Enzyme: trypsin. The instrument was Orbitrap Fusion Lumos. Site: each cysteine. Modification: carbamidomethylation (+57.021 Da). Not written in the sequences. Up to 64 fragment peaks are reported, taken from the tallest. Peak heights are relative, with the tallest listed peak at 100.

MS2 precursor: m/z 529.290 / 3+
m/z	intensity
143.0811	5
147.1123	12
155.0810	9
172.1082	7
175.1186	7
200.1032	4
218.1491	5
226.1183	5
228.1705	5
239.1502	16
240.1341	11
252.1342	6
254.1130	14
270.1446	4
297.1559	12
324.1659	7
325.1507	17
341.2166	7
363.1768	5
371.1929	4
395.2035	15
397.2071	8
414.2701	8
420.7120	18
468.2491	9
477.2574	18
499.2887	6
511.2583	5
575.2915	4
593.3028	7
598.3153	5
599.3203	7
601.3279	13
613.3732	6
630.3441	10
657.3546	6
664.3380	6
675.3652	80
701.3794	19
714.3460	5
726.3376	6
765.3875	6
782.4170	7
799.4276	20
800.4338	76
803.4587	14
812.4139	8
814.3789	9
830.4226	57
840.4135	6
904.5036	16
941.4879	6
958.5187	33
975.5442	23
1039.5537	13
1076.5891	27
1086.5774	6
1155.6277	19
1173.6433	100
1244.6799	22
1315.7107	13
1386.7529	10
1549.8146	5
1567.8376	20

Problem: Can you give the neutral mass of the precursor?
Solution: First m/z − 1.00728, then × 3: 1584.848 Da.

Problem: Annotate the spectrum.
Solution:
147.1123 → y1
218.1491 → y2
675.3652 → y7
803.4587 → y8
904.5036 → y9
975.5442 → y10
1076.5891 → y11
1173.6433 → y12
1244.6799 → y13
1315.7107 → y14
1386.7529 → y15
200.1032 → b2
657.3546 → y7-H2O
958.5187 → y10-NH3
1155.6277 → y12-H2O
254.1130 → b3-NH3
324.1659 → b4-H2O
325.1507 → b4-NH3
395.2035 → b5-H2O
593.3028 → b7-H2O
664.3380 → b8-H2O
765.3875 → b9-H2O
172.1082 → a2
143.0811 → internal AA
240.1341 → internal AAP
252.1342 → internal APT-H2O
270.1446 → internal APT
371.1929 → internal PTAT
499.2887 → internal PTATK

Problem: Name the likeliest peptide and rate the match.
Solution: QAAAAPTATKPTSATAK (prob. 0.99)
Further peaks fit a co-eluting peptide: VKEASEGPLK, 2+, precursor 529.30. Ions: b2 228.1705, y4 414.2701, y6 630.3441, y7 701.3794, y8 830.4226